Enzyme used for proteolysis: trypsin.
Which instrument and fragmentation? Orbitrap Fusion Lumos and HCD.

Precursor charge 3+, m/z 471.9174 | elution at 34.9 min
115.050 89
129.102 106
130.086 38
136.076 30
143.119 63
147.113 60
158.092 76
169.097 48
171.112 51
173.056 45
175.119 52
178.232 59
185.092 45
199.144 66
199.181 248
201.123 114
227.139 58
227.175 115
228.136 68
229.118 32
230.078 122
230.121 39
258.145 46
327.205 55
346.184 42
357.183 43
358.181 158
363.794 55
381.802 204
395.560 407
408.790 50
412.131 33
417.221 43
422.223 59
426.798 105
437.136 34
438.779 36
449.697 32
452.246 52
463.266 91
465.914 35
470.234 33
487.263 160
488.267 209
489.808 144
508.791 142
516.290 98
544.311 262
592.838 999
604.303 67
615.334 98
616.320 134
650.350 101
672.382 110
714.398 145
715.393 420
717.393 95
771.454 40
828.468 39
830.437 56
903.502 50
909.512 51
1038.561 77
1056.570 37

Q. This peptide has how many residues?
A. 13 residues.

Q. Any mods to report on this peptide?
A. No, there is none to report.

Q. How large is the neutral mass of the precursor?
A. With 1.00728 as the proton mass, (m/z − 1.00728) × 3 = 1412.730 Da.

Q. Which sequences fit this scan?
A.
1. GGDPALIRETQEK | 99%

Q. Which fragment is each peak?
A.
592.838 → y10^2+
395.560 → y10^3+
544.311 → y9^2+
508.791 → y8^2+
230.078 → b3
129.102 → y1-H2O
650.350 → y11^2+
115.050 → b2
147.113 → y1
452.246 → y7^2+
903.502 → y7
258.145 → y2-H2O
130.086 → y1-NH3
465.914 → p-H2O^3+
Probably mixed in: AVVGVVAGGGR (2+), giving b2 171.112, y1 175.119, b4 327.205, y4 346.184, y5 417.221, y6 516.290, y8 672.382, y9 771.454